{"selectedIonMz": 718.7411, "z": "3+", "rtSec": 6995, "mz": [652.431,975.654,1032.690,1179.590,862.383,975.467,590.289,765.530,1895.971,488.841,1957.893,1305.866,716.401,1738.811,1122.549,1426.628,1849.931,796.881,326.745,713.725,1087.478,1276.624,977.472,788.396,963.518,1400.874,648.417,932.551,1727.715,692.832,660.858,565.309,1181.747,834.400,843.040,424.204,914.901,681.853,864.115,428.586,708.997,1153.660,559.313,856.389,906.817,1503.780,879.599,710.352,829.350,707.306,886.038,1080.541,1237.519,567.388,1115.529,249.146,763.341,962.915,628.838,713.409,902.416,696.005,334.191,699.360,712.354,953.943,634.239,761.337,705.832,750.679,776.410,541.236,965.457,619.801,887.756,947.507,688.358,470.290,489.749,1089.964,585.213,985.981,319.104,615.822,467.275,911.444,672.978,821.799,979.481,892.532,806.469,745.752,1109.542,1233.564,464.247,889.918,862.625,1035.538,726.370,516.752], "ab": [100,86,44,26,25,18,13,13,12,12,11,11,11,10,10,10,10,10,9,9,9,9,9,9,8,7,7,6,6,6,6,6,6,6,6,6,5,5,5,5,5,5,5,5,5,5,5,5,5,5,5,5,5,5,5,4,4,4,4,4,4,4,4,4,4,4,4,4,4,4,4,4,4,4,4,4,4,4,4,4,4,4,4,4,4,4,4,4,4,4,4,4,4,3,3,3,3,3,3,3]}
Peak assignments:
  590.289 b10++
  652.431 y6+
  765.530 y7+
  834.400 a7+
  862.383 b7+
  975.467 b8+
  975.654 y9+
  1032.690 y10+
  1122.549 b9+
  1179.590 b10+
  1276.624 b11+
Possible identities: {"TKVM[+15.9949]QEEIFGPILPIVPVK": 0.90}
Modifications: oxidation on M4 | Elemental formula: C101H168N22O27S | Theoretical neutral mass: 2153.2170 Da | Explained intensity: 42% | Protein match: Aldehyde dehydrogenase family 3 member A2 (ALDH3A2, P51648) | Species: Homo sapiens | Precursor neutral mass: 2153.201 Da

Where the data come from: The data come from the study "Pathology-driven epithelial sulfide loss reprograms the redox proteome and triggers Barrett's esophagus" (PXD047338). The sample analysed here came from Homo sapiens. The sample: material: esophageal biopsy. Protease for the digest: trypsin. Recorded on timsTOF Pro 2.